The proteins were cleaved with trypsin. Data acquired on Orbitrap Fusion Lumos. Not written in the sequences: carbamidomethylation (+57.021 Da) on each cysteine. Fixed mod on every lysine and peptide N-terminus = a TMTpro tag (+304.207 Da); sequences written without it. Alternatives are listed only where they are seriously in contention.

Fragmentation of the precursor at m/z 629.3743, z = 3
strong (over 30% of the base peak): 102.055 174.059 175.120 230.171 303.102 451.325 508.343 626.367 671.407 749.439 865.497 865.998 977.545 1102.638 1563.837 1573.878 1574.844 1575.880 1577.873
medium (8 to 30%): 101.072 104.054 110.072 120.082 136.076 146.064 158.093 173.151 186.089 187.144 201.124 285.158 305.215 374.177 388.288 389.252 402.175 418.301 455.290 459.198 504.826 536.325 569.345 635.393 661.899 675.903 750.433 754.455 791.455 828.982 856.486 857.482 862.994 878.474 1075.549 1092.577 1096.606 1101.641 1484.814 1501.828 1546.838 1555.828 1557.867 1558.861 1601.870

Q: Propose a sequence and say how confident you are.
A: GKDVENVFTIR
Posterior probability: 99%
Runners-up: none in contention

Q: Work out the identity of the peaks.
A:
102.055,imm. E
120.082,imm. F
158.093,y1-NH3+
175.120,y1+
305.215,whole tag
389.252,y3+
455.290,b3++
504.826,b4++
536.325,y4+
569.345,b5++
626.367,b6++
635.393,y5+
675.903,b7++
749.439,y6+
791.455,b9-NH3++
878.474,y7+
977.545,y8+
1075.549,y9-NH3+
1092.577,y9+

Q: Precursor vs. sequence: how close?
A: Taking 629.3712 as the calculated m/z, the error equals +4.9 ppm.

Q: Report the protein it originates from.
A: Apoptosis-inducing factor 3 (Aifm3, Q3TY86), residues 308 to 318.